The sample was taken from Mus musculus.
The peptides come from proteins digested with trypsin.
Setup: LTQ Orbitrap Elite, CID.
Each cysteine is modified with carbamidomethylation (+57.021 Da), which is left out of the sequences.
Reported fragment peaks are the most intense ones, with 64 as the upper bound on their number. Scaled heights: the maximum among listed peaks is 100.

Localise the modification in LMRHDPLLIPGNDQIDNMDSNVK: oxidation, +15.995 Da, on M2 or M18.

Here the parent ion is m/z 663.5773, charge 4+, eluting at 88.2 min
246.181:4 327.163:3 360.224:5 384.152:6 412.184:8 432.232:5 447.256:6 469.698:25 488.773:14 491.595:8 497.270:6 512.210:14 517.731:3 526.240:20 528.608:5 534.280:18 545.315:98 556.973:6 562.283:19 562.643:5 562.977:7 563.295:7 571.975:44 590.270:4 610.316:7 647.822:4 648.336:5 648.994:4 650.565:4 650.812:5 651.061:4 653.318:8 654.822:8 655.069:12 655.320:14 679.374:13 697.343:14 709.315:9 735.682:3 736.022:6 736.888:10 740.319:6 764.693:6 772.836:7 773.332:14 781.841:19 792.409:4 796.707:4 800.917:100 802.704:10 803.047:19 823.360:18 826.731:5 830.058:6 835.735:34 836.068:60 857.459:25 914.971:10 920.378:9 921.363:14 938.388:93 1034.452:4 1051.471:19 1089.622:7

The evidence from b(9)++ at 545.315, b(14)++ at 800.917 and y(8) at 938.388 fits M18 and not M2. M18 bears the modification, and the peptide is LMRHDPLLIPGNDQIDNM[Oxidation]DSNVK.

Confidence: near certain
Peak assignments:
* 246.181 = y(2)
* 327.163 = b(5)++
* 360.224 = y(3)
* 384.152 = internal PGND
* 412.184 = y(7)++
* 432.232 = b(7)++
* 447.256 = y(4)
* 469.698 = y(8)++
* 488.773 = b(8)++
* 491.595 = b(13)+++
* 512.210 = internal PGNDQ
* 517.731 = y(9)-NH3++
* 526.240 = y(9)++
* 534.280 = b(14)+++
* 545.315 = b(9)++
* 562.283 = y(5)
* 571.975 = b(15)+++
* 590.270 = y(10)++
* 610.316 = b(16)+++
* 648.336 = b(17)+++
* 653.318 = b(5)
* 679.374 = b(12)++
* 697.343 = b(18)+++
* 709.315 = y(6)
* 735.682 = b(19)+++
* 736.022 = b(19)+++ isotope
* 736.888 = b(13)++
* 764.693 = b(20)+++
* 772.836 = y(14)-H2O++
* 773.332 = y(14)-NH3++
* 781.841 = y(14)++
* 792.409 = b(14)-NH3++
* 800.917 = b(14)++
* 802.704 = b(21)+++
* 823.360 = y(7)
* 835.735 = b(22)+++
* 836.068 = b(22)+++ isotope
* 857.459 = b(15)++
* 914.971 = b(16)++
* 920.378 = y(8)-H2O
* 921.363 = y(8)-NH3
* 938.388 = y(8)
* 1034.452 = y(9)-NH3
* 1051.471 = y(9)
* 1089.622 = b(9)